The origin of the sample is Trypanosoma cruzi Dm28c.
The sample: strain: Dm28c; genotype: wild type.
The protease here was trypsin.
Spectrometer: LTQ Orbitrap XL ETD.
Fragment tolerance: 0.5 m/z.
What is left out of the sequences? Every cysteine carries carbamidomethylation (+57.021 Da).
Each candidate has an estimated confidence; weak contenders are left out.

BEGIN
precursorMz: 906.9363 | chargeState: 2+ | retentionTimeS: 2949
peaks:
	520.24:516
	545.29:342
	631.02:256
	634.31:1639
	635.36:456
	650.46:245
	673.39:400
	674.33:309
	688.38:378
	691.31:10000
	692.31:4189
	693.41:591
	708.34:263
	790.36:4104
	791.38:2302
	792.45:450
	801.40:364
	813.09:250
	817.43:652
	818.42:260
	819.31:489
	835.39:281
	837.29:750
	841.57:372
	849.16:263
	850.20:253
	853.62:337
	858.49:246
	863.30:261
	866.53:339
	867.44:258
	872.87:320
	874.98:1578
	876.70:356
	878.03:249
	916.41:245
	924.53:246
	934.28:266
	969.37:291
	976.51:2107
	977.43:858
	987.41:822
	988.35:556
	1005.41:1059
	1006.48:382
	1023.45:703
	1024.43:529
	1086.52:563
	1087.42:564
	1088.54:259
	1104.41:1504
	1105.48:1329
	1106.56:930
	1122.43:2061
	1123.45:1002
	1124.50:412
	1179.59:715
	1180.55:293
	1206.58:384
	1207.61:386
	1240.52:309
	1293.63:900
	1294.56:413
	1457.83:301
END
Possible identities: {"AVADYSTESVVGPNEFK": "confident"}
PTMs: none | Bond coverage: 7 of 16 | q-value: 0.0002 | Protein match: EF-hand domain-containing family member C2 (TCDM_07645, V5DA42) | Protein positions: 683-699 | Precursor neutral mass: 1811.858 Da
Peak annotations:
* 634.31 = y5
* 635.36 = y5 iso1
* 673.39 = y6-H2O
* 691.31 = y6
* 692.31 = y6 iso1
* 708.34 = b7
* 790.36 = y7
* 791.38 = y7 iso1
* 819.31 = b8-H2O
* 837.29 = b8
* 976.51 = y9
* 977.43 = y9 iso1
* 1005.41 = b10-H2O
* 1006.48 = b10-H2O iso1
* 1023.45 = b10
* 1024.43 = b10 iso1
* 1104.41 = b11-H2O
* 1105.48 = y10
* 1106.56 = y10 iso1
* 1122.43 = b11
* 1123.45 = b11 iso1
* 1179.59 = b12
* 1180.55 = b12 iso1
* 1206.58 = y11
* 1293.63 = y12
* 1294.56 = y12 iso1